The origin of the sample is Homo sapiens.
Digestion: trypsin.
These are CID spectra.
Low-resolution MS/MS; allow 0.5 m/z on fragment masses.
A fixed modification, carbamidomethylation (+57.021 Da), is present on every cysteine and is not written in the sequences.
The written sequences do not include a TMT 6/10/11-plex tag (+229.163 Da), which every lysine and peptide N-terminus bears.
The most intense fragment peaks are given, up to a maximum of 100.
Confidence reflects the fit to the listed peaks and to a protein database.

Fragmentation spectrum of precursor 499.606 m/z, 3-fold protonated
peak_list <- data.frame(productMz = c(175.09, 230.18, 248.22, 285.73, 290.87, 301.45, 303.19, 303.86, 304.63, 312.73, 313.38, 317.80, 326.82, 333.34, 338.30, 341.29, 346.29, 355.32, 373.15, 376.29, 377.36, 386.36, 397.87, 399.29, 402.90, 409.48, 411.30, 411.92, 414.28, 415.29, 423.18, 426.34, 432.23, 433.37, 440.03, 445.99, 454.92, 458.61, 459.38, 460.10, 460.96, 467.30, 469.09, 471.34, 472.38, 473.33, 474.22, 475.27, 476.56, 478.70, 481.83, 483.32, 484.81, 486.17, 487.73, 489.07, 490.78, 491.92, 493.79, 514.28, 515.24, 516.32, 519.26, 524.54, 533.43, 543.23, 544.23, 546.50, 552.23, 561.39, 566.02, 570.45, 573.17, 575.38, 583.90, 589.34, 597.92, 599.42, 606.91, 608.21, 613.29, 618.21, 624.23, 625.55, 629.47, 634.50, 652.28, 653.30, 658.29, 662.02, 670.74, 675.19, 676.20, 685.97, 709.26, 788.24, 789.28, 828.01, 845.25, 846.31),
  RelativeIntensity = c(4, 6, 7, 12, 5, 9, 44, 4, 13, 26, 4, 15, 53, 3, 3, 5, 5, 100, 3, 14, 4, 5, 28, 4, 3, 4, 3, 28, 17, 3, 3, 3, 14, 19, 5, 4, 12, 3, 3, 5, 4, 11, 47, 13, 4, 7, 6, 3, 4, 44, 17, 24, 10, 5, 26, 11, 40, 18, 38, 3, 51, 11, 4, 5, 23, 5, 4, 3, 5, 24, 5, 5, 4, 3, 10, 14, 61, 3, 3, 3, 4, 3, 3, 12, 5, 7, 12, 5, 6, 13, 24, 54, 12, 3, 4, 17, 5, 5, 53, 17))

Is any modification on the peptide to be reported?
No, nothing to report.

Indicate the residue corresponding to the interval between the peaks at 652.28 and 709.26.
The match is glycine (G): gap 56.98, residue mass 57.02.

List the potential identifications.
ALTHGLNEEQR - high, 99%

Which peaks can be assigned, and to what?
175.09 (y1) | 303.19 (y2) | 432.23 (y3) | 561.39 (y4) | 675.19 (y5) | 788.24 (y6) | 845.25 (y7) | 515.24 (b3) | 652.28 (b4) | 326.82 (b4++) | 709.26 (b5) | 355.32 (b5++) | 411.92 (b6++) | 469.09 (b7++) | 597.92 (b9++) | 662.02 (b10++) | 533.43 (b8++ or y9-H2O++) | 493.79 (parent-H2O+++) | 516.32 (b3 iso1) | 653.30 (b4 iso1) | 676.20 (y5 iso1) | 789.28 (y6 iso1) | 846.31 (y7 iso1)

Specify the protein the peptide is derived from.
Importin-7 (IPO7, O95373), residues 979 to 989.